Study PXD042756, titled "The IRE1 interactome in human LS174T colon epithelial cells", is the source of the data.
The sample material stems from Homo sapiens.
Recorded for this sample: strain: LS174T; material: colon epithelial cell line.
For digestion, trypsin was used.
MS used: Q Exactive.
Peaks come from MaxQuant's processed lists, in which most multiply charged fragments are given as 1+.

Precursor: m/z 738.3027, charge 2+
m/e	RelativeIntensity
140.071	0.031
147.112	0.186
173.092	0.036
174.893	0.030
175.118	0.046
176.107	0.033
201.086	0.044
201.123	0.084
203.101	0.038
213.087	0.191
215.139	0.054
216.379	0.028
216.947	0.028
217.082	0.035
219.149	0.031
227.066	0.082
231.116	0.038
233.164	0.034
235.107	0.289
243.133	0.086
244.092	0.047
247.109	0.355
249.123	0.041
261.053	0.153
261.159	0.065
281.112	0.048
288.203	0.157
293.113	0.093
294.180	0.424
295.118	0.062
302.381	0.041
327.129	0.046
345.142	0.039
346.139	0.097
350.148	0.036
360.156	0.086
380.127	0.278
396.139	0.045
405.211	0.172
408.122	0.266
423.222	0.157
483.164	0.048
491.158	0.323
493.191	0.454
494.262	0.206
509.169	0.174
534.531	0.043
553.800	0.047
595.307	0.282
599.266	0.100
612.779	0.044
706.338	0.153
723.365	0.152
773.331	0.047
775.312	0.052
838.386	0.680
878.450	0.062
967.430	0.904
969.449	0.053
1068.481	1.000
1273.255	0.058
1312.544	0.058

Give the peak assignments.
147.11 y1 +K, 294.18 y2 +F, 423.22 y3 +E, 494.26 y4 +A, 595.31 y5 +T, 723.37 y6 +Q, 838.39 y7 +D, 967.43 y8 +E, 1068.48 y9 +T, 261.05 b2 +[Acetyl]-CD, 408.12 b3 +F, 509.17 b4 +T, 405.21 y3-H2O, 706.34 y6-NH3, 491.16 b4-H2O, 380.13 a3, 173.09 internal TA, 201.09 internal AE, 244.09 internal DQ, 249.12 internal FT, 493.19 internal DFTE

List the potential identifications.
[Acetyl]-CDFTEDQTAEFK - very strong

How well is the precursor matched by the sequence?
Referenced to the computed m/z of 738.3034, the error is -0.9 ppm.

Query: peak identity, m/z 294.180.
Assignment for m/z 294.180: y2, i.e. the last 2 residues (FK), charge 1+.

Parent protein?
Myosin light polypeptide 6 (MYL6, P60660), residues 2 to 13.

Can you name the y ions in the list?
y1, y2, y3, y4, y5, y6, y7, y8 and y9.